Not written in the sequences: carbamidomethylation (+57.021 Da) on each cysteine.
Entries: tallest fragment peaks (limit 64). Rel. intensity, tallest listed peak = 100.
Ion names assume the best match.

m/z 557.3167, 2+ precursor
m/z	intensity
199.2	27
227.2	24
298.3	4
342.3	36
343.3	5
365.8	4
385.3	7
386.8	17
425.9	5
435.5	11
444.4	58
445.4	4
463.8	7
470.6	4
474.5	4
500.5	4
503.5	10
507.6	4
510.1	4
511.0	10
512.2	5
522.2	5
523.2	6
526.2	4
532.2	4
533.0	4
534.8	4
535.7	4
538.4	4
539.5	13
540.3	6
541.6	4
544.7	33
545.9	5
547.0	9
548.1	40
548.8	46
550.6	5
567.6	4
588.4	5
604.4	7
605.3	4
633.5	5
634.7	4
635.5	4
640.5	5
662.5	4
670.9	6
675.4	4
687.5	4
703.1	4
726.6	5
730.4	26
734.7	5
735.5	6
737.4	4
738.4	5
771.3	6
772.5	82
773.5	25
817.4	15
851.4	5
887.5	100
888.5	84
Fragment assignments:
| m/z | ion |
|---|---|
| 503.5 | y4 |
| 604.4 | y5 |
| 675.4 | y6 |
| 772.5 | y7 |
| 386.8 | y7^2 |
| 887.5 | y8 |
| 444.4 | y8^2 |
| 227.2 | b2 |
| 342.3 | b3 |
| 435.5 | y8-H2O^2 |
| 199.2 | a2 |
| 548.8 | p-H2O^2 |
| 605.3 | y5 isotope |
| 773.5 | y7 isotope |
Sequence: LIDPATNTLR
Certainty: secure
Explained intensity: 52%; Bonds covered: 5 of 9; Stretches of unproven order: N7-R10

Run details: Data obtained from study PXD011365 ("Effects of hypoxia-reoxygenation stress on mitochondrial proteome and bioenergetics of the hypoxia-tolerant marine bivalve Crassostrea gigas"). The sample analysed here came from Magallana gigas. Experimental condition: material: gill mitochondria; extract: phosphoprotein-enriched mitochondrial proteins. Digest: trypsin. The fragment scans are low resolution (about ±0.5 m/z).